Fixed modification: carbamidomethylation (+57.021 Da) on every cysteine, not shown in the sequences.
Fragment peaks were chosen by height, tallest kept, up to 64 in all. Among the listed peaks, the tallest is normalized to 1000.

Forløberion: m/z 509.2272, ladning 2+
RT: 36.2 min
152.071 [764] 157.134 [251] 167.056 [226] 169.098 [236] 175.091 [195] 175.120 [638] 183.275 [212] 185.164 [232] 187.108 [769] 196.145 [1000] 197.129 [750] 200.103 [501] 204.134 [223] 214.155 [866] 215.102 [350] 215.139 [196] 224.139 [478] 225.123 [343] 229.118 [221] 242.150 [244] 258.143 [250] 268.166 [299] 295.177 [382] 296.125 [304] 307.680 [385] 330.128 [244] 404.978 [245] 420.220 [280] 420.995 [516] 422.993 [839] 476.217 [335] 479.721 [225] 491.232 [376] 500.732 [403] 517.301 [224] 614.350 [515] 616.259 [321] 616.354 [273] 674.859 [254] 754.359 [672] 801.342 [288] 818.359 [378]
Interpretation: AQTTM(+15.99)YMR, probability 0.50; alternatively AQTTMYM(+15.99)R, probability 0.40
The site of the modification is ambiguous.
Protein match: Outer membrane protein c (oprC, O66812)
Location: 332-339
Observed mass: 1016.440 Da
Matched peaks, taking the likeliest candidate:
152.071 [764][unassigned] 157.134 [251][unassigned] 167.056 [226][unassigned] 169.098 [236][unassigned] 175.091 [195][unassigned] 175.120 [638][y(1)] 183.275 [212][unassigned] 185.164 [232][unassigned] 187.108 [769][unassigned] 196.145 [1000][unassigned] 197.129 [750][unassigned] 200.103 [501][b(2)] 204.134 [223][unassigned] 214.155 [866][unassigned] 215.102 [350][unassigned] 215.139 [196][unassigned] 224.139 [478][unassigned] 225.123 [343][unassigned] 229.118 [221][unassigned] 242.150 [244][unassigned] 258.143 [250][unassigned] 268.166 [299][unassigned] 295.177 [382][unassigned] 296.125 [304][unassigned] 307.680 [385][unassigned] 330.128 [244][unassigned] 404.978 [245][unassigned] 420.220 [280][unassigned] 420.995 [516][unassigned] 422.993 [839][unassigned] 476.217 [335][unassigned] 479.721 [225][unassigned] 491.232 [376][unassigned] 500.732 [403][unassigned] 517.301 [224][unassigned] 614.350 [515][unassigned] 616.259 [321][y(4)] 616.354 [273][unassigned] 674.859 [254][unassigned] 754.359 [672][y(6)-CH4SO] 801.342 [288][y(6)-NH3] 818.359 [378][y(6)]

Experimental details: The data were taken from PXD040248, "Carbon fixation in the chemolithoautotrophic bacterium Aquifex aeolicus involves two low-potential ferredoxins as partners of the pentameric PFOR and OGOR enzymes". The specimen is from Aquifex aeolicus. The sample: strain: VF5; material: cells; medium: SME mineral medium with thiosulfate under H2/CO2; time: late exponential phase; extract: total protein extract (5% SDS), S-Trap digestion. Proteolysis: trypsin. These are HCD spectra acquired on Q Exactive.